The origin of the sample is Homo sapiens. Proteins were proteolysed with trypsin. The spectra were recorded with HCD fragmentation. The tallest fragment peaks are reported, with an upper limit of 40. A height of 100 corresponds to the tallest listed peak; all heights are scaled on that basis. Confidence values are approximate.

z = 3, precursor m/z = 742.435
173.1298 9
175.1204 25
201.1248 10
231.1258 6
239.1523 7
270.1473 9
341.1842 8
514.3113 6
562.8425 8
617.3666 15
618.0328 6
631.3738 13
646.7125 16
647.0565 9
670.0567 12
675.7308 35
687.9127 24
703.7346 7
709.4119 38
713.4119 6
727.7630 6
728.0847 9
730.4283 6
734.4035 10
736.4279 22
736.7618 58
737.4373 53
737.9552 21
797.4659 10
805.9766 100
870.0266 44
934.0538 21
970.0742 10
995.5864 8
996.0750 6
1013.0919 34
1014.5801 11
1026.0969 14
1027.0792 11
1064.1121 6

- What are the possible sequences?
  VTSAQKHVLHVQLNRPNKR
Estimated confidence: near certain, 99%
Alternatives: -

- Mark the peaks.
  y1 at 175.1204 | y4 at 514.3113 | y9(2+) at 562.8425 | y10(2+) at 631.3738 | y11(2+) at 687.9127 | y13(2+) at 805.9766 | y14(2+) at 870.0266 | y15(2+) at 934.0538 | y17(2+) at 1013.0919 | y17(3+) at 675.7308 | y18(3+) at 709.4119 | b2 at 201.1248 | b18(2+) at 1026.0969 | y13-17(2+) at 797.4659 | b3-18 at 270.1473 | b4-18 at 341.1842 | b7-18 at 734.4035 | a2 at 173.1298 | prec-18(3+) at 736.4279 | prec-17(3+) at 736.7618